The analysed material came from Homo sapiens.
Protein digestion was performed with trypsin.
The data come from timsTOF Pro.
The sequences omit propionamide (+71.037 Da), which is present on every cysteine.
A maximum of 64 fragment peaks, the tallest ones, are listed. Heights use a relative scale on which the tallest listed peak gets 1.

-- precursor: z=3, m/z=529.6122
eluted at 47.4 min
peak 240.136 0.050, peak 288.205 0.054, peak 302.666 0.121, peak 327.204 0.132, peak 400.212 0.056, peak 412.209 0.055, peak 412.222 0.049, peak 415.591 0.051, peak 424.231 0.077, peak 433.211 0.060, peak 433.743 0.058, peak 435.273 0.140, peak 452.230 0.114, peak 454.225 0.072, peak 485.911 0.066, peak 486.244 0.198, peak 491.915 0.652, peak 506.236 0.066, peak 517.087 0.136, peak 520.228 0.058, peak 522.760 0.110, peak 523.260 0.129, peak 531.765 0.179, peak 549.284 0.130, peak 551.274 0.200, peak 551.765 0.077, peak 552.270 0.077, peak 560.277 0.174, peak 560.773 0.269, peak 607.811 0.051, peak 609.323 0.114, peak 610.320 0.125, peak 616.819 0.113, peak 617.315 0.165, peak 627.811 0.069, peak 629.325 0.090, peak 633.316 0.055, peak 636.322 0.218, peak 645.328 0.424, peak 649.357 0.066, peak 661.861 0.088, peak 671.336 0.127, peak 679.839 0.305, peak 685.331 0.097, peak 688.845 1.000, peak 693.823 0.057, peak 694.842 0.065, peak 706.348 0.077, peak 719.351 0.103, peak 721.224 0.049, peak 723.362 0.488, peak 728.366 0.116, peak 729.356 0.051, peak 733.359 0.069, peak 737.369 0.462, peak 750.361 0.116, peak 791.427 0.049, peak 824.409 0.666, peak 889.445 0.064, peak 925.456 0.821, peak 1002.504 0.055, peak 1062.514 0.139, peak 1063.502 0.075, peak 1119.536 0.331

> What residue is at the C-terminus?
It is arginine (R).

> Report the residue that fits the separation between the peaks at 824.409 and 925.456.
The observed gap, 101.047, agrees with the residue mass of threonine (T), 101.048.

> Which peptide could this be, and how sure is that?
LPSGIGHTTNCFLR 0.99

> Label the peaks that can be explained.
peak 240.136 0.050 [unassigned], peak 288.205 0.054 [y2], peak 302.666 0.121 [unassigned], peak 327.204 0.132 [unassigned], peak 400.212 0.056 [unassigned], peak 412.209 0.055 [unassigned], peak 412.222 0.049 [internal-PSGIG], peak 415.591 0.051 [unassigned], peak 424.231 0.077 [unassigned], peak 433.211 0.060 [unassigned], peak 433.743 0.058 [unassigned], peak 435.273 0.140 [y3], peak 452.230 0.114 [unassigned], peak 454.225 0.072 [y7-H2O++], peak 485.911 0.066 [unassigned], peak 486.244 0.198 [unassigned], peak 491.915 0.652 [y13+++], peak 506.236 0.066 [unassigned], peak 517.087 0.136 [unassigned], peak 520.228 0.058 [unassigned], peak 522.760 0.110 [y8-H2O++], peak 523.260 0.129 [y8-H2O++ isotope], peak 531.765 0.179 [y8++], peak 549.284 0.130 [internal-PSGIGH], peak 551.274 0.200 [y9-H2O++], peak 551.765 0.077 [y9-NH3++], peak 552.270 0.077 [y9-NH3++ isotope], peak 560.277 0.174 [y9++], peak 560.773 0.269 [unassigned], peak 607.811 0.051 [y10-H2O++], peak 609.323 0.114 [y4], peak 610.320 0.125 [unassigned], peak 616.819 0.113 [y10++], peak 617.315 0.165 [y10++ isotope], peak 627.811 0.069 [unassigned], peak 629.325 0.090 [unassigned], peak 633.316 0.055 [unassigned], peak 636.322 0.218 [y11-H2O++], peak 645.328 0.424 [y11++], peak 649.357 0.066 [unassigned], peak 661.861 0.088 [unassigned], peak 671.336 0.127 [unassigned], peak 679.839 0.305 [y12-H2O++], peak 685.331 0.097 [unassigned], peak 688.845 1.000 [y12++], peak 693.823 0.057 [unassigned], peak 694.842 0.065 [unassigned], peak 706.348 0.077 [unassigned], peak 719.351 0.103 [unassigned], peak 721.224 0.049 [unassigned], peak 723.362 0.488 [y5], peak 728.366 0.116 [y13-H2O++], peak 729.356 0.051 [unassigned], peak 733.359 0.069 [unassigned], peak 737.369 0.462 [y13++], peak 750.361 0.116 [unassigned], peak 791.427 0.049 [unassigned], peak 824.409 0.666 [y6], peak 889.445 0.064 [unassigned], peak 925.456 0.821 [y7], peak 1002.504 0.055 [unassigned], peak 1062.514 0.139 [y8], peak 1063.502 0.075 [unassigned], peak 1119.536 0.331 [y9]